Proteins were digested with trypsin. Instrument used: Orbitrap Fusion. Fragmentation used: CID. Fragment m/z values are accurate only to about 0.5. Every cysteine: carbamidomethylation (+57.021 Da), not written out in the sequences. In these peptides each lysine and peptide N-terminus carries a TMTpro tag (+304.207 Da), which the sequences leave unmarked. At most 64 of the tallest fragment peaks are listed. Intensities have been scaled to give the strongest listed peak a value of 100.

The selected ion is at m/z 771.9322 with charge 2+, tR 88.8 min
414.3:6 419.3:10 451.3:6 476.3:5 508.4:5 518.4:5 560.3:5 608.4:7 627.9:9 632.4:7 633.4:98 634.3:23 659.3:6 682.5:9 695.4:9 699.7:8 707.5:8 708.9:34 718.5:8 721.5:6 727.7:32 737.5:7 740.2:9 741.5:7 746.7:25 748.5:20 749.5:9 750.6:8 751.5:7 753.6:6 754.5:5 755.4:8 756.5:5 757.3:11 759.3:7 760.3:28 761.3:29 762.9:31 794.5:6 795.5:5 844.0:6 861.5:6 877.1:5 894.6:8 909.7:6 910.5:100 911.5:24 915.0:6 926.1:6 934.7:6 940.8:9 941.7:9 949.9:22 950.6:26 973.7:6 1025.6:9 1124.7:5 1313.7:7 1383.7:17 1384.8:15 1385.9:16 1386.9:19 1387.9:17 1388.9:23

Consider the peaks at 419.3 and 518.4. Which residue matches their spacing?
Subtraction gives 99.1, which matches the residue mass of valine (V) (99.1).

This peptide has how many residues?
Peptide length = 9 residues.

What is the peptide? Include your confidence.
{"NVDPMSSGK": "98%"}

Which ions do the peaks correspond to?
- 419.3: b1
- 451.3: y1
- 508.4: y2
- 518.4: b2
- 633.4: b3
- 634.3: b3+i
- 682.5: y4
- 762.9: precursor-18^2
- 861.5: b5
- 910.5: y6
- 911.5: y6+i
- 1025.6: y7
- 1124.7: y8

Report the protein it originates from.
G protein-regulated inducer of neurite outgrowth 1 (GPRIN1, Q7Z2K8), residues 407 to 415.

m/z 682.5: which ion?
The peak at m/z 682.5 belongs to y4, i.e. the last 4 residues (SSGK), charge 1+.